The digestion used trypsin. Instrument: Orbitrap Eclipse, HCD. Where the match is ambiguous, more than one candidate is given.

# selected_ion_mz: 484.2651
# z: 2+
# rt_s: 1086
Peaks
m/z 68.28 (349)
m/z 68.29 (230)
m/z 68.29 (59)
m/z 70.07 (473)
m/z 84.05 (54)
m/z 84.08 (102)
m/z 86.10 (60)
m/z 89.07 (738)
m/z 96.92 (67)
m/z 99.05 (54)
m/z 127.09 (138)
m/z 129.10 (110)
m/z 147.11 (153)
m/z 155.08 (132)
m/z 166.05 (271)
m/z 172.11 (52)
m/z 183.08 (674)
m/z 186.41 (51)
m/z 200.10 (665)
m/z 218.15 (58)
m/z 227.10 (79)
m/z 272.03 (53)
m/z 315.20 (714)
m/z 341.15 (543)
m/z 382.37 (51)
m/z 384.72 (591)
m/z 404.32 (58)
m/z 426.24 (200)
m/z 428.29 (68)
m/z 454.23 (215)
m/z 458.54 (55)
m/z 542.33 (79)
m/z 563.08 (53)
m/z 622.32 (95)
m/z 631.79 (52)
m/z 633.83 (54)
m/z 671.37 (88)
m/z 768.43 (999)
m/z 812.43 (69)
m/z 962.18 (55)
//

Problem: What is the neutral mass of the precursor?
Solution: (m/z − 1.00728) × 2 = 966.516 Da.

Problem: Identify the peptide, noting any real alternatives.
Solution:
#1 AQPENIPAK	very strong, 99%

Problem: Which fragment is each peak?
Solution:
| m/z | ion |
|---|---|
| 147.11 | y1 |
| 218.15 | y2 |
| 315.20 | y3 |
| 428.29 | y4 |
| 542.33 | y5 |
| 671.37 | y6 |
| 768.43 | y7 |
| 384.72 | y7++ |
| 200.10 | b2 |
| 129.10 | y1-H2O |
| 183.08 | b2-NH3 |
| 172.11 | a2 |
| 227.10 | int(PE) |
| 341.15 | int(PEN) |
| 454.23 | int(PENI) |
| 622.32 | int(PENIPA) |
| 70.07 | imm. P |
| 84.05 | imm. E-H2O |
| 84.08 | imm. K-NH3 |
| 86.10 | imm. L/I |

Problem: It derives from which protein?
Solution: Collagen alpha-2(I) chain (COL1A2, P08123), residues 1206 to 1214.

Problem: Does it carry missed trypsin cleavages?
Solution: Missed sites: 0.

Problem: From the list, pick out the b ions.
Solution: b2.